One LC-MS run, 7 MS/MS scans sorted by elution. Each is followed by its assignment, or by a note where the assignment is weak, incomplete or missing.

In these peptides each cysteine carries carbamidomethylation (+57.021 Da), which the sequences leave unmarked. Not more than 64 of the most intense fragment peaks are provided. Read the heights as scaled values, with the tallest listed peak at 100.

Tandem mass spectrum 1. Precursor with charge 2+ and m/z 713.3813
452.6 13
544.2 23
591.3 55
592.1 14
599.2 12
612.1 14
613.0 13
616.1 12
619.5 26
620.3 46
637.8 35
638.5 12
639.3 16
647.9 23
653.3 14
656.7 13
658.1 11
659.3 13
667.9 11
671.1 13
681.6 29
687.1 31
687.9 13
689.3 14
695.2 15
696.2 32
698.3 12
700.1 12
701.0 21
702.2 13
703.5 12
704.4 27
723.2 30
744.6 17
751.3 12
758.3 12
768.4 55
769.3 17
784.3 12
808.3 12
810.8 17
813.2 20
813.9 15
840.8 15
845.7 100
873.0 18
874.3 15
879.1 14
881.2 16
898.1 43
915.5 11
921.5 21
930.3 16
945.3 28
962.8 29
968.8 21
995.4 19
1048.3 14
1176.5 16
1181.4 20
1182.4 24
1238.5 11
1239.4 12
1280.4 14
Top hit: MIADNISHGLNLK - near certain, 99%
Elemental formula: C61H104N18O19S | Precursor mass error: +2.4 ppm | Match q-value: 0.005
Annotated peaks: {"y5": 544.2, "y11 2+": 591.3, "y12 2+": 647.9, "prec-H2O 2+": 704.4, "y7-NH3": 751.3, "y7": 768.4, "y7 M+1": 769.3, "y9": 995.4, "y11": 1181.4}

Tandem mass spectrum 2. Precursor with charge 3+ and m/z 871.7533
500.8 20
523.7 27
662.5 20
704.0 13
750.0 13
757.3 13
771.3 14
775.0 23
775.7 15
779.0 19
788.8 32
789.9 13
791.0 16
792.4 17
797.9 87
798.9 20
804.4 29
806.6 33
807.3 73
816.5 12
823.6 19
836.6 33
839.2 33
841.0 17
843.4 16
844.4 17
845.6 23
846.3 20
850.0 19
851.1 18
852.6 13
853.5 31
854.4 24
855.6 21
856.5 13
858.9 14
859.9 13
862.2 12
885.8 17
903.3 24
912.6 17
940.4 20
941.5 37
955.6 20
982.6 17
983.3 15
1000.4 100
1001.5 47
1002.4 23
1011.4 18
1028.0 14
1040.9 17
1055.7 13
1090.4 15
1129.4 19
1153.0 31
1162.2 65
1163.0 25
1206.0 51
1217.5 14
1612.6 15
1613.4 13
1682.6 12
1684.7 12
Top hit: TTSPATDAGHVQETSEPSLQALESR selected as M+1 - likely, 65%; TTSPATDAGHVQ(+0.98)ETSEPSLQALESR - long shot, 10%
Annotated peaks, taking the likeliest candidate: {"y9 2+": 500.8, "b16-H2O 2+": 797.9, "y23 3+": 804.4, "b16 2+": 807.3, "y7": 816.5, "y8": 903.3, "b19 2+": 955.6, "y9-H2O": 982.6, "y9": 1000.4, "y9 M+1": 1001.5, "y10": 1129.4, "y22 2+": 1162.2, "y23 2+": 1206.0, "b16": 1612.6}

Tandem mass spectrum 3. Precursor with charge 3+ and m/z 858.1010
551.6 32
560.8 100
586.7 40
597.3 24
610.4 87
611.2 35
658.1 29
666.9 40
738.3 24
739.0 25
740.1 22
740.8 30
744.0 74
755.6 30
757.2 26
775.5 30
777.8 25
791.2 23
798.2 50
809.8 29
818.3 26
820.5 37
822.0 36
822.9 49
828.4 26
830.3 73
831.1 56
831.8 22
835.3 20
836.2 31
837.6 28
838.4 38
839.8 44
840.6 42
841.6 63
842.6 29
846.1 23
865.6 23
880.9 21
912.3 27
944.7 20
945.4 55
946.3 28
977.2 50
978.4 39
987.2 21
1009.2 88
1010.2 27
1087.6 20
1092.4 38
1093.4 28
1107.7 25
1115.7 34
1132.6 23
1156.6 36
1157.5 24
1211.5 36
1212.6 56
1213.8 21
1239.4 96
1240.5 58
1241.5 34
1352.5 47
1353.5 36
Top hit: EIVNVGHSFHVIFDDSSNQSVLK selected as M+1 - very likely, 90%
Elemental formula: C114H175N31O37
Annotated peaks: {"b10 2+": 560.8, "b11 2+": 610.4, "b12 2+": 666.9, "b13 2+": 740.8, "y7-H2O": 757.2, "y7": 775.5, "b14 2+": 798.2, "b8-H2O": 818.3, "b8": 836.2, "y16 2+": 912.3, "y9": 977.2, "y9 M+1": 978.4, "y18 2+": 1009.2, "y10": 1092.4, "y10 M+1": 1093.4, "y20 2+": 1115.7, "b21 2+": 1156.6, "y11": 1239.4, "y11 M+1": 1240.5, "y12": 1352.5, "y12 M+1": 1353.5}

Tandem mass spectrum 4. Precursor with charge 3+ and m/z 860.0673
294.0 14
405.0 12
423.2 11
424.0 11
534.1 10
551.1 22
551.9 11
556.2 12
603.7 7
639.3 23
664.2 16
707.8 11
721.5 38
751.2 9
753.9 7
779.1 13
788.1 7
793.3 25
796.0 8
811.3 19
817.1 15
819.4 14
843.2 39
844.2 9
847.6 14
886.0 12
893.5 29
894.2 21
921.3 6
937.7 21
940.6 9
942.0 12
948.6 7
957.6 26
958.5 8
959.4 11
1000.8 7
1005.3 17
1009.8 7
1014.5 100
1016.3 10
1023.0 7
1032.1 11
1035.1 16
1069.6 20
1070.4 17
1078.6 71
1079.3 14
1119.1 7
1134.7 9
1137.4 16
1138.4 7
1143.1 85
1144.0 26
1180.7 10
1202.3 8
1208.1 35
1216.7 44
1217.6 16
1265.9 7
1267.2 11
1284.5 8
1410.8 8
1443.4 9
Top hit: RAGAEGSSNVFSMFDQTQ(+0.98)IQEFK - very likely, 85%; RAGAEGSSNVFSMFDQ(+0.98)TQIQEFK - long shot, 10%
Elemental formula: C111H168N30O39S | Precursor mass error: -0.2 ppm
Annotated peaks, taking the likeliest candidate: {"y2": 294.0, "y3-H2O": 405.0, "y3": 423.2, "y4-NH3": 534.1, "y4": 551.1, "y5": 664.2, "b14 2+": 721.5, "b15 2+": 779.1, "y6": 793.3, "b16 2+": 843.2, "b17 2+": 893.5, "y7": 894.2, "b18-H2O 2+": 948.6, "b18 2+": 957.6, "y8-NH3 or b19-H2O 2+": 1005.3, "y17-H2O 2+": 1009.8, "b19 2+": 1014.5, "b20 2+": 1078.6, "y9": 1137.4, "b21 2+": 1143.1, "y22-H2O 2+": 1202.3, "b22 2+": 1216.7, "y10": 1284.5}

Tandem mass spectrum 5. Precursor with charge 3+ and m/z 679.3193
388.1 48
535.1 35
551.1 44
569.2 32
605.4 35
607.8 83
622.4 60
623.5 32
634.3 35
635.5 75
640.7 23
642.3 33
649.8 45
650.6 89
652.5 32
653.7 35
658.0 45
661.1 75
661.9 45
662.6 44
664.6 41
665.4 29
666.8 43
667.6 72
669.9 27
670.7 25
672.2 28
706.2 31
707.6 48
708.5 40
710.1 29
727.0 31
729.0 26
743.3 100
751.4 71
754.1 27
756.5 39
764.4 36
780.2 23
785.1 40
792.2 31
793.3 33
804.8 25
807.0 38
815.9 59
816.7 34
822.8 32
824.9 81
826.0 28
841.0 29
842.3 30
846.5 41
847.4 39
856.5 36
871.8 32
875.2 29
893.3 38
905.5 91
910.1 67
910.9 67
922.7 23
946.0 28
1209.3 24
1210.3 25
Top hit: SSNVFSMFDQTQIQEFK - near certain, 99%
Elemental formula: C90H134N22O30S | Precursor mass error: +0.2 ppm | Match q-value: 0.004
Annotated peaks: {"b4": 388.1, "y4": 551.1, "y9 2+": 569.2, "b6": 622.4, "b6 M+1": 623.5, "y10 2+": 642.3, "y5": 664.6, "b13 2+": 743.3, "y12 2+": 751.4, "y6": 792.2, "y13 2+": 824.9, "b15 2+": 871.8, "y7": 893.3, "y15-H2O 2+": 922.7}

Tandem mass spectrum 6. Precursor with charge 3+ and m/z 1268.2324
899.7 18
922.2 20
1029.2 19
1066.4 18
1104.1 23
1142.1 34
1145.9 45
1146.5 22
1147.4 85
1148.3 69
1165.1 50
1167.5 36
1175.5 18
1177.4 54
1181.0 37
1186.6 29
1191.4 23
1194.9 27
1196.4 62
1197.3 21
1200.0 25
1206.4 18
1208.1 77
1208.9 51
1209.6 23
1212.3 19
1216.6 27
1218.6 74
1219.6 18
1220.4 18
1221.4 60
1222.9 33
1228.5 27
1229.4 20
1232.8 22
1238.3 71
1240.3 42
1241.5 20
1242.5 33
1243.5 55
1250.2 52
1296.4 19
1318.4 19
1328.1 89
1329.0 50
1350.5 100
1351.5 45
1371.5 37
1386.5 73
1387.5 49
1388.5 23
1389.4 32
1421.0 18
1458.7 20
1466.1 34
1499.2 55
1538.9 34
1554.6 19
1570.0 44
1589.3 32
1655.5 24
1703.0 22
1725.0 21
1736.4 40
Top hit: DASSYLM(+15.99)MEHVSGALSDLSFGEAPAAPQPSMSSEER selected as M+2 - long shot, 30%; DASSYLMM(+15.99)EHVSGALSDLSFGEAPAAPQPSMSSEER selected as M+2 - long shot, 25%
Annotated peaks, taking the likeliest candidate: {"y8": 922.2, "y10": 1147.4, "y10 M+1": 1148.3, "b23 2+": 1208.1, "y11": 1218.6, "y11 M+1": 1219.6, "b26 2+": 1328.1, "y13": 1386.5, "y13 M+1": 1387.5}

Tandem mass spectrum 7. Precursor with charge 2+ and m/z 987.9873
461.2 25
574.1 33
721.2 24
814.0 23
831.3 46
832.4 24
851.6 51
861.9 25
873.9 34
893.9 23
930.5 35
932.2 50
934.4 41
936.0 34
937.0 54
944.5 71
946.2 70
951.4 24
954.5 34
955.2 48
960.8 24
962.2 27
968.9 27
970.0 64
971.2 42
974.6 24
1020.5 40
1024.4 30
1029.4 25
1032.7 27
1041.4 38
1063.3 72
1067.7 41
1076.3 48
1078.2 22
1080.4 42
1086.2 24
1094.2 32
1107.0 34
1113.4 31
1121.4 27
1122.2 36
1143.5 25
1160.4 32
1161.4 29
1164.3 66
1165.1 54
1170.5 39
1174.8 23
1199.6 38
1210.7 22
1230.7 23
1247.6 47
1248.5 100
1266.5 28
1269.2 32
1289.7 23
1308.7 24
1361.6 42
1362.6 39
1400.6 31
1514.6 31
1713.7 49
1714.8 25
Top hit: NLQQEISDLTEQ(+0.98)IAEGGK selected as M+1 - likely, 80%; N(+0.98)LQQEISDLTEQIAEGGK selected as M+1 - long shot, 10%
Annotated peaks, taking the likeliest candidate: {"y5": 461.2, "y6": 574.1, "y16 2+": 873.9, "y17 2+": 930.5, "y10-NH3": 1029.4, "b9": 1041.4, "y11-H2O": 1143.5, "y12": 1248.5, "y13": 1361.6, "y13 M+1": 1362.6, "b12": 1400.6, "b15": 1713.7, "b15 M+1": 1714.8}

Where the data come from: Proteolysis was carried out with trypsin. Fragmentation type: CID. Fragments were measured at unit resolution, so match them within 0.5 m/z.